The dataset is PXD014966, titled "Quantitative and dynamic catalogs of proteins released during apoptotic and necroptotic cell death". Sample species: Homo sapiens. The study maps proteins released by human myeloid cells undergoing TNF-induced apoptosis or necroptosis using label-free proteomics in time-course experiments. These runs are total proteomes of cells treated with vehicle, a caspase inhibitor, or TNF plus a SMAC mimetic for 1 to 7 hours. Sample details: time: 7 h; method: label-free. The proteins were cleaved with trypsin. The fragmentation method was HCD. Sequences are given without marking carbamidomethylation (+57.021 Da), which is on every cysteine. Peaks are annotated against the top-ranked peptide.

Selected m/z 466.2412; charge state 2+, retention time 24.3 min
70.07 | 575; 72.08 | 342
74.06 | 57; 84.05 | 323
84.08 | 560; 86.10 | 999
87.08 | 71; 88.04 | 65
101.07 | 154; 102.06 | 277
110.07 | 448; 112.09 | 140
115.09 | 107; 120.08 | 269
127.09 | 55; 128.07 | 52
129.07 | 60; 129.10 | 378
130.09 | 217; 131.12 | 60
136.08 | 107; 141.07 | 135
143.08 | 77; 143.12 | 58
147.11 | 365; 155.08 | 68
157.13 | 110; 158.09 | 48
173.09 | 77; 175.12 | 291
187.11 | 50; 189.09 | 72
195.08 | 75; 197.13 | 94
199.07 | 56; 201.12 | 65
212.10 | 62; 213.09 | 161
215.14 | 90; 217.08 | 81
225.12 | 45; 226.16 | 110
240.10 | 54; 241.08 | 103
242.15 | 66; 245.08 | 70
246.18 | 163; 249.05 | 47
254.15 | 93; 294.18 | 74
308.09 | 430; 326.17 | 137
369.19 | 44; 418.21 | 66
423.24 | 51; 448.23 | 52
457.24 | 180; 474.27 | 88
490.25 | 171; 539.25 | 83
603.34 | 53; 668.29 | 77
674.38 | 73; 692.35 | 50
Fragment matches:
| m/z | ion |
|---|---|
| 147.11 | y1 |
| 246.18 | y2 |
| 490.25 | y4 |
| 603.34 | y5 |
| 674.38 | y6 |
| 129.10 | y1-H2O |
| 130.09 | y1-NH3 |
| 240.10 | b2-H2O |
| 241.08 | b2-NH3 |
| 539.25 | b5-H2O |
| 668.29 | b6-H2O |
| 101.07 | a1 |
| 457.24 | parent-H2O++ |
| 72.08 | imm V |
| 84.05 | imm E-H2O |
| 84.08 | imm K-NH3 |
| 86.10 | imm L/I |
| 88.04 | imm D |
| 102.06 | imm E |
Possible sequences:
#1 QEAIDEVK | 0.99
Mods: none
Molecular formula: C39H66N10O16
Precursor mass error: +2.2 ppm
Matched intensity: 48%
Bonds covered: 5 of 7
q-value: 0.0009
Protein: Rab GTPase-binding effector protein 1 (RABEP1, Q15276)
Species: Homo sapiens
Observed mass: 930.468 Da